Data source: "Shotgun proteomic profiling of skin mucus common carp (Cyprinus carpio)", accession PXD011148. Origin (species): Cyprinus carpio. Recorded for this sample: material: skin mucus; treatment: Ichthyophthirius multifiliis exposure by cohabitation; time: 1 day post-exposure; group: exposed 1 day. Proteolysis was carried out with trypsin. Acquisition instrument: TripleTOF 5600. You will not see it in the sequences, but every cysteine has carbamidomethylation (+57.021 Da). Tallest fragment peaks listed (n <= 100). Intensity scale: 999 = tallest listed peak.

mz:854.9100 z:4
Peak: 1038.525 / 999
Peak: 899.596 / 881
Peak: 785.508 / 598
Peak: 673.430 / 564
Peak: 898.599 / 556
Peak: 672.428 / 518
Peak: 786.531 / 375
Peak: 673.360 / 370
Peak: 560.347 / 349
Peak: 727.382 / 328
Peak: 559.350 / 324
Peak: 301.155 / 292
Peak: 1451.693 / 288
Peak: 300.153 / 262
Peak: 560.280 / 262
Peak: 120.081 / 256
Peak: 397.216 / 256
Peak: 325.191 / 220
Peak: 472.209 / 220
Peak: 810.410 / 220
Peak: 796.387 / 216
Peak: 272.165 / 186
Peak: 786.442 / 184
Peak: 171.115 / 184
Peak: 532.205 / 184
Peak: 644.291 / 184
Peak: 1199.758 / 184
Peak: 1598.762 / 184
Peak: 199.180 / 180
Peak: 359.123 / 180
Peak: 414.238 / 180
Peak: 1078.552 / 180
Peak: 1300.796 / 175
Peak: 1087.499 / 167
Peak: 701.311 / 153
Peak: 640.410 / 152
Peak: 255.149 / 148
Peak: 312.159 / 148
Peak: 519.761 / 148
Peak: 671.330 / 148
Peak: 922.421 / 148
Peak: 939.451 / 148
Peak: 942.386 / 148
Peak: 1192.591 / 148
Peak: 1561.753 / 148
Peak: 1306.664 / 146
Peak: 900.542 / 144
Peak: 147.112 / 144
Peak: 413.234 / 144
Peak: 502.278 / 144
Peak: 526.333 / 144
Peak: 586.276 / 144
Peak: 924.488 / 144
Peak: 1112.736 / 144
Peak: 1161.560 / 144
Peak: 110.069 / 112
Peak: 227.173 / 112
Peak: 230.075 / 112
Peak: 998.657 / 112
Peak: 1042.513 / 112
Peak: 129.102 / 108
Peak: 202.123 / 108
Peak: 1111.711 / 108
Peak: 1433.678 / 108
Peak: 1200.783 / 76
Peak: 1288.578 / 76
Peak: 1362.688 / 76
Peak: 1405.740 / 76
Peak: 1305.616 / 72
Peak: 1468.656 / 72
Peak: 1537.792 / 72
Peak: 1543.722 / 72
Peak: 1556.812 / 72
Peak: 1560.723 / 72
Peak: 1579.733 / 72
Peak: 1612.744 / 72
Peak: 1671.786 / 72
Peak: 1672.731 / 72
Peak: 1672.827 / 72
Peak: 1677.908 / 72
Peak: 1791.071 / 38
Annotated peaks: y1+ = 147.112; y3+ = 397.216; y4+ = 560.280; y5+ = 673.360; y6+ = 786.442; y12+ = 1451.693; y13+ = 1598.762; b5+ = 472.209; b7+ = 727.382; b10+ = 1038.525; b10++ = 519.761; b15+ = 1543.722; b16+ = 1671.786; y1-H2O+ = 129.102; y12-H2O+ = 1433.678; y22-NH3++ = 1288.578; int(PVD) = 312.159; immonium F = 120.081
Sequence: VEGGERVPVDPSTYGQFFGGDCYLILYSYK
Conf.: 0.90
Modified residues: only the fixed ones | Chemical formula: C157H226N36O48S | Share of listed intensity explained: 26% | Backbone bonds with an ion: 12 of 29 | Observed mass: 3415.611 Da | Residues whose order the peaks leave open: V1-E5, R6-V7, P8-D10, P11-G15, G19-L24, S28-Y29